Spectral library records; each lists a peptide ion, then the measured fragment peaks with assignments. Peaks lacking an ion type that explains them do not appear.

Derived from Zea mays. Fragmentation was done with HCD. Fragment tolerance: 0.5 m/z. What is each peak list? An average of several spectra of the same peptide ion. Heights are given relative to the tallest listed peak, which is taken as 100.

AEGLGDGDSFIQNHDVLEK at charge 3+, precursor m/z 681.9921
147.2 25 y1 / 173.2 81 a2 /
201.1 72 b2 / 258.2 100 b3 /
276.2 21 y2 / 343.3 26 a4 /
389.3 35 y3 / 488.4 22 y4 /
603.4 22 y5 / 665.6 31 y11(2+) /
740.5 21 y6 / 751.6 42 y13(2+) /
809.2 20 y14(2+) / 828.7 21 b16(2+) or y15-18(2+) /
837.7 84 y15(2+) / 854.5 51 y7 /
855.6 19 y7 isotope / 922.7 31 y17(2+) /
982.6 39 y8 / 1095.7 30 y9 /
1096.6 19 y9 isotope
Estimated confidence: 99%